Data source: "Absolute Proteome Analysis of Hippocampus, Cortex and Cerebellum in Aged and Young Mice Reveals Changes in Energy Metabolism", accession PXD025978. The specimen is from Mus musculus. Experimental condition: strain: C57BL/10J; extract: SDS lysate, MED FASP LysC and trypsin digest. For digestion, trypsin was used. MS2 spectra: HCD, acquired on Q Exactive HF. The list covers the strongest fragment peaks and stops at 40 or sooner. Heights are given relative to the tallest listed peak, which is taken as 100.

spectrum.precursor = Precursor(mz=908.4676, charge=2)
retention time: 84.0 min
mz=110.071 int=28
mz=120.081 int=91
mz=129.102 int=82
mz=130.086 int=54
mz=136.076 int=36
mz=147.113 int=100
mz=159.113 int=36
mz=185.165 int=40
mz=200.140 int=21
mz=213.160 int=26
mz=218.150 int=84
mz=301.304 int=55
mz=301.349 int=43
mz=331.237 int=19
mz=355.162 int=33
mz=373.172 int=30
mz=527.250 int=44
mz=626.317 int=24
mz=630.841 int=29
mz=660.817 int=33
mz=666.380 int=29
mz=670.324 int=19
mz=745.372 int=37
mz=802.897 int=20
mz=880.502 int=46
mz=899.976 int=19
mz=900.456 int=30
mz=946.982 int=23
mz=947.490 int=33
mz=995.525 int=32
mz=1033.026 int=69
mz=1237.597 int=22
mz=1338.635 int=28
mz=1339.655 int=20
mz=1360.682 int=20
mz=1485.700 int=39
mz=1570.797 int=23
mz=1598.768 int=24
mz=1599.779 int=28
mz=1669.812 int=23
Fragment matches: y1 +K = 147.113, y2 +A = 218.150, y3 +L = 331.237, y11 = 1360.682, b2 +VL = 213.160, b10 = 1237.597, b11 +T = 1338.635, b12 +F = 1485.700, b13 +L = 1598.768, b14 +A = 1669.812, y1-H2O = 129.102, y1-NH3 = 130.086, y2-H2O = 200.140, b11-H2O++ = 660.817, a2 = 185.165, a13 = 1570.797, imm F = 120.081, imm Y = 136.076, b13 13C = 1599.779
Possible sequences: {"VLDQYEREGFTFLAK": "99%"}
Elemental formula: C84H126N20O25; Calculated mass: 1814.9203 Da; Precursor mass error: +0.2 ppm; Cleavages seen: 7 of 14; Neutral mass: 1814.921 Da